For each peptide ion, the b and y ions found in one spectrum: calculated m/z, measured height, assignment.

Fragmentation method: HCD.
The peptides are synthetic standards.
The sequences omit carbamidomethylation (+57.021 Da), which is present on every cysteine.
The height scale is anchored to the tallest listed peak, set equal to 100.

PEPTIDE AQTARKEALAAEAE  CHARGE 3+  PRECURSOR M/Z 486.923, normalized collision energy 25
{148.060, 97} [y1]
{200.103, 19} [b2]
{219.098, 47} [y2]
{301.151, 4} [b3]
{428.735, 2} [b8(2+)]
{485.277, 4} [b9(2+)]
{520.796, 12} [b10(2+)]
{528.289, 2} [b5]
{556.315, 30} [b11(2+)]
{620.836, 100} [b12(2+)]
{630.333, 5} [y12(2+)]
{656.354, 59} [b13(2+)]
{785.426, 2} [b7]
{856.464, 3} [b8]
{969.548, 2} [b9]
{1040.585, 2} [b10]

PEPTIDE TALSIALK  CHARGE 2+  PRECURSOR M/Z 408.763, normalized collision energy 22
{147.113, 4} [y1]
{173.092, 79} [b2]
{260.197, 4} [y2]
{286.176, 7} [b3]
{322.721, 8} [y6(2+)]
{331.234, 6} [y3]
{358.239, 2} [y7(2+)]
{373.208, 2} [b4]
{444.318, 6} [y4]
{531.350, 37} [y5]
{644.434, 100} [y6]
{715.471, 13} [y7]

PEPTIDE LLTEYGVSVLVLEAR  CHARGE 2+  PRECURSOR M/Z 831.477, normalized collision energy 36
{175.119, 16} [y1]
{227.175, 37} [b2]
{246.156, 33} [y2]
{328.223, 13} [b3]
{375.199, 10} [y3]
{457.266, 4} [b4]
{488.283, 17} [y4]
{587.351, 20} [y5]
{700.435, 29} [y6]
{799.504, 20} [y7]
{886.536, 85} [y8]
{985.604, 25} [y9]
{1042.625, 100} [y10]
{1205.689, 61} [y11]
{1334.731, 19} [y12]
{1435.779, 22} [y13]

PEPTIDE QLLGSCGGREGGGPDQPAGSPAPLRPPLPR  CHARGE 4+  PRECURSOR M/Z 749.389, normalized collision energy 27
{242.150, 20} [b2]
{355.234, 13} [b3]
{475.949, 17} [y14(3+)]
{557.348, 9} [y10(2+)]
{589.328, 4} [y17(3+)]
{600.864, 2} [y11(2+)]
{629.375, 15} [y12(2+)]
{664.893, 11} [y13(2+)]
{689.364, 4} [y21(3+)]
{713.420, 100} [y14(2+)]
{721.328, 2} [b15(2+)]
{741.398, 7} [y22(3+)]
{760.405, 4} [y23(3+)]
{777.449, 17} [y15(2+)]
{779.412, 15} [y24(3+)]
{785.357, 4} [b16(2+)]
{832.756, 15} [y25(3+)]
{834.963, 4} [y16(2+)]
{861.766, 13} [y26(3+)]
{880.773, 61} [y27(3+)]
{918.468, 65} [y28(3+)]
{956.163, 4} [y29(3+)]

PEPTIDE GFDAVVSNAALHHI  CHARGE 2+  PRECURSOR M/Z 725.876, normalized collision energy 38
{132.102, 2} [y1]
{205.097, 32} [b2]
{269.161, 42} [y2]
{320.124, 100} [b3]
{388.214, 8} [y7(2+)]
{391.161, 38} [b4]
{406.220, 39} [y3]
{490.230, 9} [b5]
{519.304, 8} [y4]
{590.341, 7} [y5]
{661.378, 6} [y6]
{775.421, 6} [y7]
{862.453, 25} [y8]
{961.521, 27} [y9]
{1060.590, 8} [y10]
{1131.627, 3} [y11]

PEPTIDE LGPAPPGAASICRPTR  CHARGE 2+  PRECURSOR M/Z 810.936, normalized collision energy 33
{175.119, 9} [y1]
{268.166, 17} [b3]
{339.203, 9} [b4]
{373.219, 8} [y3]
{436.255, 6} [b5]
{529.320, 2} [y4]
{593.311, 5} [y11(2+)]
{641.838, 100} [y12(2+)]
{661.367, 3} [b8]
{677.356, 2} [y13(2+)]
{689.351, 2} [y5]
{725.883, 19} [y14(2+)]
{754.394, 18} [y15(2+)]
{802.435, 20} [y6]
{960.504, 2} [y8]
{1185.616, 8} [y11]
{1248.652, 5} [b13]
{1282.668, 18} [y12]

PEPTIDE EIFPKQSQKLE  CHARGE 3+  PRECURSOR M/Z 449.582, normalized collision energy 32
{148.060, 12} [y1]
{243.134, 7} [b2]
{261.145, 16} [y2]
{389.239, 13} [y3]
{430.745, 20} [y7(2+)]
{479.272, 100} [y8(2+)]
{543.801, 2} [b9(2+)]
{552.806, 24} [y9(2+)]
{600.343, 5} [b10(2+)]
{604.330, 19} [y5]
{732.389, 18} [y6]
{860.484, 12} [y7]
{957.536, 5} [y8]

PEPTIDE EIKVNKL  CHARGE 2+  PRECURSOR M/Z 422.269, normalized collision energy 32
{132.102, 45} [y1]
{260.197, 38} [y2]
{301.205, 30} [y5(2+)]
{356.721, 65} [b6(2+)]
{357.747, 20} [y6(2+)]
{371.229, 4} [b3]
{374.240, 44} [y3]
{470.297, 55} [b4]
{473.308, 46} [y4]
{601.403, 100} [y5]
{712.435, 36} [b6]
{714.487, 5} [y6]

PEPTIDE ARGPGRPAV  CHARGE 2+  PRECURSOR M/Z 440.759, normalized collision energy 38
{118.086, 6} [y1]
{189.123, 4} [y2]
{228.146, 21} [b2]
{285.167, 9} [b3]
{286.176, 26} [y3]
{298.175, 40} [b6(2+)]
{298.679, 22} [y6(2+)]
{327.190, 3} [y7(2+)]
{346.701, 5} [b7(2+)]
{382.220, 4} [b4]
{405.241, 5} [y8(2+)]
{439.241, 15} [b5]
{442.277, 3} [y4]
{499.299, 15} [y5]
{595.342, 2} [b6]
{596.352, 29} [y6]
{653.373, 100} [y7]